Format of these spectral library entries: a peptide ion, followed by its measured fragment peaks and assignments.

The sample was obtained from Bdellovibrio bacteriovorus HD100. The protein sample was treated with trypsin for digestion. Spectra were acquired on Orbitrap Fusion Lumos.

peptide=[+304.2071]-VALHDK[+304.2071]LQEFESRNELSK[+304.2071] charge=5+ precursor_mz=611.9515
1. m/z: 226.825 | I: 56
2. m/z: 230.170 | I: 10
3. m/z: 239.094 | I: 17
4. m/z: 299.061 | I: 22
5. m/z: 301.058 | I: 15
6. m/z: 305.214 | I: 16 = cleaved tag
7. m/z: 355.069 | I: 66
8. m/z: 357.067 | I: 100
9. m/z: 388.289 | I: 13
10. m/z: 417.035 | I: 12
11. m/z: 418.298 | I: 11
12. m/z: 420.747 | I: 25 = b5^2+
13. m/z: 424.934 | I: 20 = b6^3+
14. m/z: 434.257 | I: 18
15. m/z: 451.319 | I: 44 = y1
16. m/z: 462.630 | I: 13 = b7^3+
17. m/z: 475.319 | I: 21 = b2
18. m/z: 505.314 | I: 15 = b8^3+
19. m/z: 531.382 | I: 17
20. m/z: 547.340 | I: 15
21. m/z: 548.332 | I: 11 = b9^3+
22. m/z: 564.403 | I: 18
23. m/z: 588.403 | I: 35 = b3
24. m/z: 608.749 | I: 19
25. m/z: 630.449 | I: 16
26. m/z: 660.425 | I: 25
27. m/z: 688.430 | I: 18
28. m/z: 724.655 | I: 13
29. m/z: 725.912 | I: 12
30. m/z: 726.161 | I: 18
31. m/z: 771.908 | I: 19 = y10^2+
32. m/z: 773.505 | I: 23
33. m/z: 777.764 | I: 19 = y14^3+
34. m/z: 790.571 | I: 20
35. m/z: 835.938 | I: 17 = y11^2+
36. m/z: 892.480 | I: 10 = y12^2+
37. m/z: 1062.687 | I: 62
38. m/z: 1063.684 | I: 78
39. m/z: 1066.695 | I: 36
40. m/z: 1068.704 | I: 47
Match confidence: confident, 98%